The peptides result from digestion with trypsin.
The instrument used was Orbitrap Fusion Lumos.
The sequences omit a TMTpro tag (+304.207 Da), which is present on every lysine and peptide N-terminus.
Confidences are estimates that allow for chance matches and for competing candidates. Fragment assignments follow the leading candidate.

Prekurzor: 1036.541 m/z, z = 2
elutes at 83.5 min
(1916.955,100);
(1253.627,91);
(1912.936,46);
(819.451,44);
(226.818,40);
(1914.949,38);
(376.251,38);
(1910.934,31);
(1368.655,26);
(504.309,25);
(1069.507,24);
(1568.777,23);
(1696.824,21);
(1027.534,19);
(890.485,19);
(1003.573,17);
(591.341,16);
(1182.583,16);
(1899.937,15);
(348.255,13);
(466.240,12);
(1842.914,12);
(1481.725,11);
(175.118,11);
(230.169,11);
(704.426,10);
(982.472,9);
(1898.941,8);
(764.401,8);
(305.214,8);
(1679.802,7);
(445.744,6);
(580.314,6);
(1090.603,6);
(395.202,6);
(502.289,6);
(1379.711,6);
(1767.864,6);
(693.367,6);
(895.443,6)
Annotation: 175.118 y1, 395.202 y3, 466.240 y4, 693.367 y6, 764.401 y7, 895.443 y8, 982.472 y9, 1069.507 y10, 1182.583 y11, 1253.627 y12, 1368.655 y13, 1481.725 y14, 1568.777 y15, 1696.824 y16, 376.251 b1, 504.309 b2, 591.341 b3, 704.426 b4, 819.451 b5, 890.485 b6, 1003.573 b7, 1090.603 b8, 1379.711 b11, 1679.802 y16-NH3, 348.255 a1, 1027.534 parent-H2O++, 305.214 intact tag
ID: AQSLDALSSMANIAGYR
Probability correct: 0.99
Theoretical neutral mass: 2071.0693 Da; Observed mass: 2071.067 Da; Stretches of unproven order: N12-I13, G15-Y16